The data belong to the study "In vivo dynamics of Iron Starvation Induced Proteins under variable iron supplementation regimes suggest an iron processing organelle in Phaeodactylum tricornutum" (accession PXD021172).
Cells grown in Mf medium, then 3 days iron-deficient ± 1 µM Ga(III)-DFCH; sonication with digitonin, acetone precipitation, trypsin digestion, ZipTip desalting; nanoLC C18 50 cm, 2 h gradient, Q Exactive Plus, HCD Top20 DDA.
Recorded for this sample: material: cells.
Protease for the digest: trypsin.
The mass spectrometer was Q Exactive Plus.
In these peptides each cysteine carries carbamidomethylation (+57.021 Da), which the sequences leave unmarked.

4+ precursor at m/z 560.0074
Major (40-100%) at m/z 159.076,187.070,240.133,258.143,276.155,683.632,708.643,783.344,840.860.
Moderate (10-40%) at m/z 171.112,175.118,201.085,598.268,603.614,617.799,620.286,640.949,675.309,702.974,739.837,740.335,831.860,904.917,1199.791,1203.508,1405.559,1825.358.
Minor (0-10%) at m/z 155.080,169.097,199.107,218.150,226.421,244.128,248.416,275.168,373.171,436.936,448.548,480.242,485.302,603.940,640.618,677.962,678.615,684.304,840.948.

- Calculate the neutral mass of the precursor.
  Applying (m/z − 1.00728) × 4 yields 2236.000 Da.

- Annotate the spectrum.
  159.076 -> int. GE-CO | 171.112 -> b2 | 187.070 -> int. GE | 244.128 -> int. KD | 258.143 -> y2-H2O | 276.155 -> y2 | 373.171 -> int. EKD | 603.614 -> y15(3+) | 617.799 -> y10(2+) | 620.286 -> y5 | 675.309 -> y11(2+) | 708.643 -> y18(3+) | 739.837 -> y12(2+) | 740.335 -> y12(2+)+i | 783.344 -> y13(2+) | 831.860 -> y14-H2O(2+) | 840.860 -> y14(2+) | 904.917 -> y15(2+)

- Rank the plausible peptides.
  IGEEKDSEDDTIRESQEEK
Conf.: high

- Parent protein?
  Type III pantothenate kinase (PHATRDRAFT_50570, B7GEI7), residues 437 to 455.

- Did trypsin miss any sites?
  Count: 2. Location: after K5 and R13.